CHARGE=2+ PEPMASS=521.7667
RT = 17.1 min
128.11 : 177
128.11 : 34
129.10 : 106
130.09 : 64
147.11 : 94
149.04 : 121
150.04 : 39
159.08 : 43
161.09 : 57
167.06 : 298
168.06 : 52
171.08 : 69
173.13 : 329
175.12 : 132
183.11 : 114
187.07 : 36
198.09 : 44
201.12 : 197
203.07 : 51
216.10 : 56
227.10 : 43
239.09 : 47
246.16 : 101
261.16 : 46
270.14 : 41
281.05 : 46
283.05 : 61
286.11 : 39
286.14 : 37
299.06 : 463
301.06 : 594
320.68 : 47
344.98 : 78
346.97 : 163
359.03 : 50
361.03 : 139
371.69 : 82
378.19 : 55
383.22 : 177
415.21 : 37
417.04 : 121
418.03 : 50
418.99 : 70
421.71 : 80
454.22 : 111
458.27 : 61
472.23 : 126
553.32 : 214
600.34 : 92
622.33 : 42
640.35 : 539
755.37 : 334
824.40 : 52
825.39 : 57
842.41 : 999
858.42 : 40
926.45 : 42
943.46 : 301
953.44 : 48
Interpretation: VTSDSGIHAR (very high)
Modifications: none
Mass error: -1.4 ppm
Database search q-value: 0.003
Explained peaks:
128.11 : 177 unassigned
128.11 : 34 unassigned
129.10 : 106 unassigned
130.09 : 64 unassigned
147.11 : 94 unassigned
149.04 : 121 unassigned
150.04 : 39 unassigned
159.08 : 43 unassigned
161.09 : 57 unassigned
167.06 : 298 unassigned
168.06 : 52 unassigned
171.08 : 69 unassigned
173.13 : 329 a2
175.12 : 132 y1
183.11 : 114 b2-H2O
187.07 : 36 unassigned
198.09 : 44 unassigned
201.12 : 197 b2
203.07 : 51 int(SD)
216.10 : 56 unassigned
227.10 : 43 unassigned
239.09 : 47 unassigned
246.16 : 101 y2
261.16 : 46 unassigned
270.14 : 41 b3-H2O
281.05 : 46 unassigned
283.05 : 61 unassigned
286.11 : 39 unassigned
286.14 : 37 unassigned
299.06 : 463 unassigned
301.06 : 594 unassigned
320.68 : 47 y6²⁺
344.98 : 78 unassigned
346.97 : 163 unassigned
359.03 : 50 unassigned
361.03 : 139 unassigned
371.69 : 82 unassigned
378.19 : 55 y7²⁺
383.22 : 177 y3
415.21 : 37 unassigned
417.04 : 121 unassigned
418.03 : 50 unassigned
418.99 : 70 unassigned
421.71 : 80 y8²⁺
454.22 : 111 unassigned
458.27 : 61 unassigned
472.23 : 126 y9²⁺
553.32 : 214 y5
600.34 : 92 unassigned
622.33 : 42 y6-H2O
640.35 : 539 y6
755.37 : 334 y7
824.40 : 52 y8-H2O
825.39 : 57 y8-NH3
842.41 : 999 y8
858.42 : 40 unassigned
926.45 : 42 y9-NH3
943.46 : 301 y9
953.44 : 48 unassigned

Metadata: Cleaved with trypsin. Precursors were fragmented using HCD; instrument: Q Exactive HF.